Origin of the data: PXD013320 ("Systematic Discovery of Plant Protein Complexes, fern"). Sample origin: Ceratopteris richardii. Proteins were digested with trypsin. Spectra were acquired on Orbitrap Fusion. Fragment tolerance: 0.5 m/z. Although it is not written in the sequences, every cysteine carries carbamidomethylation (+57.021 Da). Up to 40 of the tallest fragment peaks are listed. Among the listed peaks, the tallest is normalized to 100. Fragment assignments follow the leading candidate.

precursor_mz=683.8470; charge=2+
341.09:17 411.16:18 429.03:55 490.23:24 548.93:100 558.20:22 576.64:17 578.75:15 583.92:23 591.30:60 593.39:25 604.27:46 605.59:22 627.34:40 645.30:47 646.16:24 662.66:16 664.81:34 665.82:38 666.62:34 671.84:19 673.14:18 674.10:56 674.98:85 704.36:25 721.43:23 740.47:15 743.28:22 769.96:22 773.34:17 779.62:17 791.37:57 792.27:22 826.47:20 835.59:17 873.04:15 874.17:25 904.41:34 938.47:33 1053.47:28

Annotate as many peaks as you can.
411.16 [b4-H2O], 429.03 [b4], 490.23 [y4], 558.20 [b5-H2O], 583.92 [y10++], 591.30 [y5], 645.30 [b6-H2O], 646.16 [b6-H2O M+1], 674.98 [precursor-H2O++], 704.36 [y6], 773.34 [y7-H2O], 791.37 [y7], 792.27 [y7 M+1], 938.47 [y8], 1053.47 [y9]

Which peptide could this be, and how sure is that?
#1 EALDFSITSEVR (99%)

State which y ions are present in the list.
y4, y5, y6, y7, y8, y9 and y10.

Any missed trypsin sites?
It has none.

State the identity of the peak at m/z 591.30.
Assignment for m/z 591.30: y5, i.e. the last 5 residues (TSEVR), charge 1+.

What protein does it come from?
Aminopeptidase (KP509_09G084800, A0A8T2U8N0), residues 794 to 805.